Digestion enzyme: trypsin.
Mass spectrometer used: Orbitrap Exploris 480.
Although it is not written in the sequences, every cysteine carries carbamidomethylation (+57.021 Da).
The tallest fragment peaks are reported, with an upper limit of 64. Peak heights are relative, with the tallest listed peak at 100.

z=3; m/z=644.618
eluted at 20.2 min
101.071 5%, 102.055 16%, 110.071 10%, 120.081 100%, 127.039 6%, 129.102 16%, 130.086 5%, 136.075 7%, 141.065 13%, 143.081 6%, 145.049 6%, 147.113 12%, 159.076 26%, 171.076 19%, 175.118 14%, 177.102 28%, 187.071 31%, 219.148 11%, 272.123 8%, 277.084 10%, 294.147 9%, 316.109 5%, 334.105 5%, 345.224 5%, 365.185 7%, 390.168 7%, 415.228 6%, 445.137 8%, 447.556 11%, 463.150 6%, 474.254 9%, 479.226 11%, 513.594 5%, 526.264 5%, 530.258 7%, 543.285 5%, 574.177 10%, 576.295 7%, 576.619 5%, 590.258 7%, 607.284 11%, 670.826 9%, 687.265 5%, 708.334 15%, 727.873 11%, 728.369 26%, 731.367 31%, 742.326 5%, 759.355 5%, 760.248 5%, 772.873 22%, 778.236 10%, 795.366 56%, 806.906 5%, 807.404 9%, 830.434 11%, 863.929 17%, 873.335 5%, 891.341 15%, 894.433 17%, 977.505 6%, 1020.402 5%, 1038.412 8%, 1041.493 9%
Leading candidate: GEEGEM(+15.99)ELFVSTQNAM(+15.99)K
Probability correct: 99%
PTMs: oxidation on M6 and oxidation on M16 | Theoretical neutral mass: 1930.8288 Da | Residues the ladder does not order: G1-E2, G4-L8
Assignments:
120.081  imm(F)
795.366  y(7)
731.367  y(7)-64
187.071  b(2)
159.076  a(2)
894.433  y(8)
129.102  y(1)-18
102.055  imm(E)
891.341  b(8)
708.334  y(6)
147.113  y(1)
830.434  y(8)-64
479.226  y(4)
607.284  y(5)
277.084  internal EM(+15.99)
1041.493  y(9)
294.147  y(2)
1038.412  b(9)
590.258  y(5)-17
390.168  internal M(+15.99)EL
365.185  y(3)
463.150  internal EGEM(+15.99)
415.228  y(4)-64
977.505  y(9)-64
1020.402  b(9)-18
873.335  b(8)-18
130.086  y(1)-17
101.071  imm(Q)
760.248  b(7)-18
543.285  y(5)-64
334.105  internal GEM(+15.99)
316.109  b(3)